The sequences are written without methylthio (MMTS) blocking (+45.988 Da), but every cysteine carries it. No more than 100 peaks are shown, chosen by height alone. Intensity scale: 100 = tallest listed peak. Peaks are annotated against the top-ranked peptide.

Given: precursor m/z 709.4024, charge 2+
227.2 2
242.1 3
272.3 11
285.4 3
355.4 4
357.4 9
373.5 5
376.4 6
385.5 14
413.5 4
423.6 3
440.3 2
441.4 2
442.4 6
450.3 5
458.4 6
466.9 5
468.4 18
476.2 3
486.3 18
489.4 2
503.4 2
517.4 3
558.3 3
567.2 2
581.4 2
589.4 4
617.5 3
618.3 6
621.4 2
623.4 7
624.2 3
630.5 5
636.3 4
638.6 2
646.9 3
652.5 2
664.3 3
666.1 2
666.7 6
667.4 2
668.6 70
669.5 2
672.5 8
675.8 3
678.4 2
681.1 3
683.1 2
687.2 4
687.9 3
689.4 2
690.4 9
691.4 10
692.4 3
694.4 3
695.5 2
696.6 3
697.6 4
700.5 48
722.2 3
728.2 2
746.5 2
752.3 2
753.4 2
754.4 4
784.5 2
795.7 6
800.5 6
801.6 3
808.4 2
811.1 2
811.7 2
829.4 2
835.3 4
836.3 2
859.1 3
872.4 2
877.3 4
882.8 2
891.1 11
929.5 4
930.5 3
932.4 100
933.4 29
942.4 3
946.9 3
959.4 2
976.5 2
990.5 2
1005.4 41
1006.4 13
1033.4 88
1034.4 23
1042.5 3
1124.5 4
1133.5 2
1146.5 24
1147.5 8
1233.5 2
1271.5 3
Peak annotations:
| m/z | ion |
|---|---|
| 476.2 | y4 |
| 623.4 | y5 |
| 932.4 | y8 |
| 1033.4 | y9 |
| 1146.5 | y10 |
| 272.3 | b3 |
| 385.5 | b4 |
| 486.3 | b5 |
| 696.6 | b7 |
| 795.7 | b8 |
| 468.4 | b5-H2O |
| 678.4 | b7-H2O |
| 357.4 | a4 |
| 700.5 | precursor-H2O 2+ |
| 624.2 | y5 iso1 |
| 933.4 | y8 iso1 |
| 1034.4 | y9 iso1 |
| 1147.5 | y10 iso1 |
What it could be:
1) TGLITPIVFEAEK	99%
Formula: C66H108N14O20; Calculated monoisotopic mass: 1416.7864 Da; Protein: Acetyltransferase component of pyruvate dehydrogenase complex (BEMITA_LOCUS8955, A0A7S5HG19); Residues: 378-390; Neutral mass: 1416.790 Da

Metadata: Sample organism: Bemisia tabaci. Sample details: material: whole adult insects; medium: cotton seedlings. The peptides result from digestion with trypsin. Instrument: LTQ Orbitrap Velos. Fragments were measured at unit resolution, so match them within 0.5 m/z.